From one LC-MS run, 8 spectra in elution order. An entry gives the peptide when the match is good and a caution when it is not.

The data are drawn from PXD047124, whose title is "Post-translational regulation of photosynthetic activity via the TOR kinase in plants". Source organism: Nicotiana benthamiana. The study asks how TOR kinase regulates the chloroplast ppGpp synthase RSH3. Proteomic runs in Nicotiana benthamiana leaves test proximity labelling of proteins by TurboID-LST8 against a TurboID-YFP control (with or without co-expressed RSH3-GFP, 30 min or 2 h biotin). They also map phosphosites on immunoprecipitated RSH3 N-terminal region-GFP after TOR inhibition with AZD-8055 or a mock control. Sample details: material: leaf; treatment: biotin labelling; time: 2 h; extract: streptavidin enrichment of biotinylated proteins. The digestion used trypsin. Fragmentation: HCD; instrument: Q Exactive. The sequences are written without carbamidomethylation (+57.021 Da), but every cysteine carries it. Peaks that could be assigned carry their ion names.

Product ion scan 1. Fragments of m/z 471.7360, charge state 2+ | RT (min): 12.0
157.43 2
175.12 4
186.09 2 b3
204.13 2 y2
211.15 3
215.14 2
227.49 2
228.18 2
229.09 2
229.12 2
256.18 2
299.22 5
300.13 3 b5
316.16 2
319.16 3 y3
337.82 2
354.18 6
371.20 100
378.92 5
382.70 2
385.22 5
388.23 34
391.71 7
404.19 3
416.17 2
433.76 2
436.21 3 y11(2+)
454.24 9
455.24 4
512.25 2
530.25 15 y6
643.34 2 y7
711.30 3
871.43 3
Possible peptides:
- AGGGGIGPGN(+0.98)GK (good, 85%)
Modified residues: deamidation on N10; Cleavages seen: 6 of 11; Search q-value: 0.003

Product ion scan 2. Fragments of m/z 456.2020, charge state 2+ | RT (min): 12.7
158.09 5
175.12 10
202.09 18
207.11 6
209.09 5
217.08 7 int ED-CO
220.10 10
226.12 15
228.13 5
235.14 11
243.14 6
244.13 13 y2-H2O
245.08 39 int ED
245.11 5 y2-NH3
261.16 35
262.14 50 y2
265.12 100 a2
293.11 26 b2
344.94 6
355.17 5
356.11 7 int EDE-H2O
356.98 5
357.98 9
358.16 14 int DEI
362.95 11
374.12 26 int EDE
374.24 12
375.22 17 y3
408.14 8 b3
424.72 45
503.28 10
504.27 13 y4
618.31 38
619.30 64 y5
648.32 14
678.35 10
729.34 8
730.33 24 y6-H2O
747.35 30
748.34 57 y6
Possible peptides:
- YEDEIN(+0.98)K (good, 90%)
Modified residues: deamidation on N6; Cleavages seen: 5 of 6; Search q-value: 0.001

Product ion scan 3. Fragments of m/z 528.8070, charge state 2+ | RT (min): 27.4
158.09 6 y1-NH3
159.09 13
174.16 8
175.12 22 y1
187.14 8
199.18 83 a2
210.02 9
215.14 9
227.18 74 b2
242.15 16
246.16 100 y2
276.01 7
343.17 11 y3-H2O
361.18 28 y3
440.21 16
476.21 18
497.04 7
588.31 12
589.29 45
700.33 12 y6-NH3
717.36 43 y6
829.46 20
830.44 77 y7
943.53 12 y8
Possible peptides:
- LILLNEN(+0.98)AR (firm, 98%)
Modified residues: deamidation on N7; Cleavages seen: 6 of 8; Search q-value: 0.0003

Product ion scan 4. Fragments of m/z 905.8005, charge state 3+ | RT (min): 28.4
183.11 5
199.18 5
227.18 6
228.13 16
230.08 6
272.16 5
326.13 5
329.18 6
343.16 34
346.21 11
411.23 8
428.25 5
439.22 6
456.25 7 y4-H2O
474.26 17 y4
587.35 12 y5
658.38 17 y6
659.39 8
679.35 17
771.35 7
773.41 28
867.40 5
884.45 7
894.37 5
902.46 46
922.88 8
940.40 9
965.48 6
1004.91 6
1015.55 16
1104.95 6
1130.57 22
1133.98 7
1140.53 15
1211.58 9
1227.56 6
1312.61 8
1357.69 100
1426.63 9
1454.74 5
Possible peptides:
- RFSLNHLSDQNESIDITSAIDALR (speculative, 35%)

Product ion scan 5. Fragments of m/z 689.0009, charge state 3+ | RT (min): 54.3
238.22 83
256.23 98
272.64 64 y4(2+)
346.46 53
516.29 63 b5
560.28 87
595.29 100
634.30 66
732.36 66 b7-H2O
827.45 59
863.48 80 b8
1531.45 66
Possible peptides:
- ILMGTYALSAGYYDAYYK with an M+2 precursor (speculative, 30%)

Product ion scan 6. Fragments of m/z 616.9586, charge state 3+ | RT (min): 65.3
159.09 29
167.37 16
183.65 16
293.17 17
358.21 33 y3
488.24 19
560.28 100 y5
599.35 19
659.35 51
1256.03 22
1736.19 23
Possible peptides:
- DGRANGGERFDLSDNPK with an M+1 precursor (speculative, 25%)

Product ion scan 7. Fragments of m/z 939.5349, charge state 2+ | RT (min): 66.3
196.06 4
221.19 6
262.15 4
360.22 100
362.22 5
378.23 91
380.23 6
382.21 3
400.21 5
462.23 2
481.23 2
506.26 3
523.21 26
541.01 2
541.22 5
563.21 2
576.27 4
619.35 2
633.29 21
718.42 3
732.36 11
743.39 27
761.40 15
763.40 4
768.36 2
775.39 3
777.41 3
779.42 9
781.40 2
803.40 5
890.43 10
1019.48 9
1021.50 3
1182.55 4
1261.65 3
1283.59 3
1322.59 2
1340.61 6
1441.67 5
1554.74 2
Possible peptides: no reliable match

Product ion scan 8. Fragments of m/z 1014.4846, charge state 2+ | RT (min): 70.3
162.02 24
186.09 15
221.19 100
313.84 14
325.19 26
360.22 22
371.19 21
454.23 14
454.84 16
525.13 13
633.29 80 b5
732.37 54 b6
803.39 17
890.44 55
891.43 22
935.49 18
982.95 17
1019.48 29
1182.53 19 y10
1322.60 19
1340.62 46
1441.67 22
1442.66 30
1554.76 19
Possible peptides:
- EFLENVLMDGFNDMPKK with an M+1 precursor (tentative, 40%)